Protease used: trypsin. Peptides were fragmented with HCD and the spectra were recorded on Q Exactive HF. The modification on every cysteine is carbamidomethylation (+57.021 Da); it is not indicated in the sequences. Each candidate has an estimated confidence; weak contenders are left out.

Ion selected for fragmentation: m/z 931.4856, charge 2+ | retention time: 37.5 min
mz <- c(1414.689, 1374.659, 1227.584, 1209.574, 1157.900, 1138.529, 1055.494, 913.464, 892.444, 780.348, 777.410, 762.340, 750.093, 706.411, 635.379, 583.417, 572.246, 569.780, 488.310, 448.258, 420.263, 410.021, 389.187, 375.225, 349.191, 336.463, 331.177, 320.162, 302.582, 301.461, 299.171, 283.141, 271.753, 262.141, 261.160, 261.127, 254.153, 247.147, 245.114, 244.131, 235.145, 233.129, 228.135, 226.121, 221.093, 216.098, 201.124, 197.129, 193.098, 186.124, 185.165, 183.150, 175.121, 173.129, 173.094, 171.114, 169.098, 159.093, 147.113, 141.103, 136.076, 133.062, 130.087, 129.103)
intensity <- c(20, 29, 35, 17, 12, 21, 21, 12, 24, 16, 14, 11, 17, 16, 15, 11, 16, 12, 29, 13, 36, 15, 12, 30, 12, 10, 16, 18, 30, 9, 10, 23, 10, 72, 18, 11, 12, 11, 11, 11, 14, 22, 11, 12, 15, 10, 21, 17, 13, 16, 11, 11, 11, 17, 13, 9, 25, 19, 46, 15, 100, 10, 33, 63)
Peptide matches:
1. KGYVSLEDYTAFLIDK (very high, 99%)
Molecular formula: C87H132N18O27; Precursor mass error: +3.1 ppm; Intensity explained: 67%; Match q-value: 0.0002; Observed mass: 1860.957 Da; Stretches of unproven order: K1-G2, S5-E7
Explained peaks: 136.076: Y immonium, 262.141: y2, 129.103: y1-H2O, 147.113: y1, 420.263: a4, 1227.584: b11, 130.087: y1-NH3, 375.225: y3, 488.310: y4, 1374.659: b12, 169.098: b2-NH3, 892.444: b8, 1138.529: b10-H2O, 201.124: int(SL), 1055.494: b9, 1414.689: y12, 261.160: int(FL), 320.162: int(GYV), 173.129: int(SL-CO), 1209.574: b11-H2O, 331.177: b3-H2O, 186.124: b2, 706.411: y6, 221.093: int(GY), 635.379: y5, 777.410: b7, 193.098: int(GY-CO), 173.094: int(TA), 448.258: b4, 349.191: b3, 569.780: b10-H2O++, 245.114: y2-NH3, 244.131: y2-H2O